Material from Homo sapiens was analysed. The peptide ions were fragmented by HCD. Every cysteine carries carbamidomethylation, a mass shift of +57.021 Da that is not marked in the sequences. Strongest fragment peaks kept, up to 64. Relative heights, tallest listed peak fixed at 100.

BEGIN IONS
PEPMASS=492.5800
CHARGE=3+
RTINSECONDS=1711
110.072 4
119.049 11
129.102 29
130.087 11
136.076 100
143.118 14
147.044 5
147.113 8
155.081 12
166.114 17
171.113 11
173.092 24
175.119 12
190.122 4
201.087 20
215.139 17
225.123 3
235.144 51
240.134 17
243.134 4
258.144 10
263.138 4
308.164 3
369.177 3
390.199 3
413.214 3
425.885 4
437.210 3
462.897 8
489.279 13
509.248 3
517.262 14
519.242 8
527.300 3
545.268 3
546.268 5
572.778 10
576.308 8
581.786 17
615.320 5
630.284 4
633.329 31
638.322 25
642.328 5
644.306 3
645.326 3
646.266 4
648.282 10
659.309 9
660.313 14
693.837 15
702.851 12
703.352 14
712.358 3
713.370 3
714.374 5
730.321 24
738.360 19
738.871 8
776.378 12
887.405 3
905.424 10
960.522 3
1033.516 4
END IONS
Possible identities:
  AEIEKEKEENEK | 99%
PTMs: none
Formula: C61H102N16O26
Calculated monoisotopic mass: 1474.7151 Da
Matched intensity: 38%
Cleavages seen: 10 of 11
From protein: Proteasome subunit alpha type-7 (PSMA7, O14818)
Position in protein: 230-241
Taxon: Homo sapiens
Measured neutral mass: 1474.718 Da
Marked peaks: y(1)-H2O (129.102); y(10)^2 (638.322); a(2) (173.092); b(2) (201.087); prec^2 (738.360); y(9)^2 (581.786); y(11)-H2O^2 (693.837); y(11)^2 M+1 (703.352); y(8)^2 (517.262); y(11)^2 (702.851); y(6) (776.378); y(1)-NH3 (130.087); y(7) (905.424); y(2)-H2O (258.144); y(9)-H2O^2 (572.778); y(5) (648.282); y(1) (147.113); y(4) (519.242); y(8) (1033.516); y(10)^3 (425.885); y(7)-H2O (887.405); y(3) (390.199)